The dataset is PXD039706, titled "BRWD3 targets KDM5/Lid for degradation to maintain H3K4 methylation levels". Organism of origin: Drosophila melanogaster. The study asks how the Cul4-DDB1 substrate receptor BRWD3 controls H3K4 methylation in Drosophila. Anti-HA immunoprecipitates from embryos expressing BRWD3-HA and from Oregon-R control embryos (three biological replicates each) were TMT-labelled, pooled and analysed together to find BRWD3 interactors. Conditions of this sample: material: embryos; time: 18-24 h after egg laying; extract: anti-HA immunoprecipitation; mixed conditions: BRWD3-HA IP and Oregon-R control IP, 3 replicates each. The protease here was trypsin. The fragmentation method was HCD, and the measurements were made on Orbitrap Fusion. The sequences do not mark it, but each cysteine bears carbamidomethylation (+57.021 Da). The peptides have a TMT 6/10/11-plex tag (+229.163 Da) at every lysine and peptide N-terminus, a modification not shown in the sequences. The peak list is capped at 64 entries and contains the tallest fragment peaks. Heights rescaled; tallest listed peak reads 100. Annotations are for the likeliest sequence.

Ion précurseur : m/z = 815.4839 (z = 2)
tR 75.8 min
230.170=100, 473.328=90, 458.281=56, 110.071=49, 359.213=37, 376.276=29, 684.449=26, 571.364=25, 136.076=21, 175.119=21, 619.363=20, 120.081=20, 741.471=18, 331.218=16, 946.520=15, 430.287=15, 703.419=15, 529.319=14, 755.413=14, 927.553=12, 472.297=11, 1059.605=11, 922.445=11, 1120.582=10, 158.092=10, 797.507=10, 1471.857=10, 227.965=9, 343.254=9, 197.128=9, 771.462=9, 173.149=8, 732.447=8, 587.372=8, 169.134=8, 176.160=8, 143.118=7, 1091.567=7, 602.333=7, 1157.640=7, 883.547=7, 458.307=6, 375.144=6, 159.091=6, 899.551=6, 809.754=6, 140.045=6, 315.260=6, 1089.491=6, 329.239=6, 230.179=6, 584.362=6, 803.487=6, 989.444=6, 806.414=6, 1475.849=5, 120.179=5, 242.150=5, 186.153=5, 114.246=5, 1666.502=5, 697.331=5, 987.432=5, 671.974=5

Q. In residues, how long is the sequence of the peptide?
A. 10 residues long.

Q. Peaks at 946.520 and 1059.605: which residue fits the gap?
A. With a residue mass of 113.084, leucine or isoleucine (L/I) matches the gap of 113.085.

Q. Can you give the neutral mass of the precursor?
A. It comes to 1628.953 Da, via (m/z − 1.00728) × 2.

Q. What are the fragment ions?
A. y1 = 376.28; y2 = 473.33; y4 = 703.42; y6 = 946.52; y7 = 1059.61; b1 = 359.21; b2 = 458.28; b3 = 571.36; b4 = 684.45; b5 = 741.47; b6 = 927.55; b8 = 1157.64; y3-H2O = 584.36; a1 = 331.22; a2 = 430.29; a6 = 899.55; Imm-W = 159.09; intact tag = 230.17

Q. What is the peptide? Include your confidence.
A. EVILGWTEPK (0.99)

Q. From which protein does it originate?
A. Uncharacterized protein, isoform A (CG4093, Q9W1L2), residues 427 to 436; the same sequence is also encoded elsewhere (other genes: 1).

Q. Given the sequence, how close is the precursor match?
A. The m/z calculates to 815.4844, so the error is -0.7 ppm.

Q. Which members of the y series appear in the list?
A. y1, y2, y4, y6 and y7.